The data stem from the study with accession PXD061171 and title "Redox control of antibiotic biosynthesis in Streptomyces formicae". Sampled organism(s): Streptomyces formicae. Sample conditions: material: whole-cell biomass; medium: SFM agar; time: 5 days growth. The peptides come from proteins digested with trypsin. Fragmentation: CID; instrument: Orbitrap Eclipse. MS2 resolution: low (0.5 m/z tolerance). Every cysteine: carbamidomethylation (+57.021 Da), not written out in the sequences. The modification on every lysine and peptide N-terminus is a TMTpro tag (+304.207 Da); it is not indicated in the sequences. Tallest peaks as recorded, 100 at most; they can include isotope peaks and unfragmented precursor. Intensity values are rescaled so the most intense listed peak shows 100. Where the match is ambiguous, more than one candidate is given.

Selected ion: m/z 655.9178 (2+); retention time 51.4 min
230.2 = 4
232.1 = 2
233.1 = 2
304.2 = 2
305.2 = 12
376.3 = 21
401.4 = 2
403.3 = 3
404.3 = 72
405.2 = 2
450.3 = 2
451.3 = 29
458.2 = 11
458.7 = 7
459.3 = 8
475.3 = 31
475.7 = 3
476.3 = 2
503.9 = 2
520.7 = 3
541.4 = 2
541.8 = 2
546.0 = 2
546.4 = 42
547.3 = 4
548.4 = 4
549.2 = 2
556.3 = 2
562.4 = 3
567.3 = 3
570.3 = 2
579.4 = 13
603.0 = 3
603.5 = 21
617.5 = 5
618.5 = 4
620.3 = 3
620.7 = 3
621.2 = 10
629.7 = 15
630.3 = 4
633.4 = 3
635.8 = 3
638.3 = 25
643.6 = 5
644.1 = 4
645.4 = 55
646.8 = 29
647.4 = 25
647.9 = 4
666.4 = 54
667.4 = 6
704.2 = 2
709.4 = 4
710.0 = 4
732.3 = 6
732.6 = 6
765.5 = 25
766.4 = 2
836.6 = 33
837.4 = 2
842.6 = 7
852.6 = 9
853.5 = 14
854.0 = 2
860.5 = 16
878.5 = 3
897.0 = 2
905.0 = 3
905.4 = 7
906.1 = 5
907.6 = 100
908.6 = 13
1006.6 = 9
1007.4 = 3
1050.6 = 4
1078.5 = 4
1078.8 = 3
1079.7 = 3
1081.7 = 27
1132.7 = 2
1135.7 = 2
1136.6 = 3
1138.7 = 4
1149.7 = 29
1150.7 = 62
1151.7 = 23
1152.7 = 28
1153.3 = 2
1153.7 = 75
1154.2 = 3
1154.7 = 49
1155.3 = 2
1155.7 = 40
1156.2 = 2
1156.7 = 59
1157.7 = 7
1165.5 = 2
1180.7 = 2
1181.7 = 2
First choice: VAAVSQK
Confidence in the match: 0.99
Modified residues: only the fixed ones
Elemental formula: C46[13C]14H105N11[15N]4O16
Precursor error: -0.3 ppm
Intensity explained: 43%
Protein match: Chaperone protein DnaK (dnaK, A0ABY3WRG9)
Annotation:
907.6: y6
404.3: b1
645.4: b4
666.4: y3
546.4: b3
836.6: y5
475.3: b2
646.8: precursor-H2O(2+)
451.3: y1
765.5: y4
376.3: a1
860.5: b6
579.4: y2
908.6: y6 13C
842.6: b6-H2O
667.4: y3 13C
547.3: b3 13C
562.4: y2-NH3
837.4: y5 13C
405.2: b1 13C
766.4: y4 13C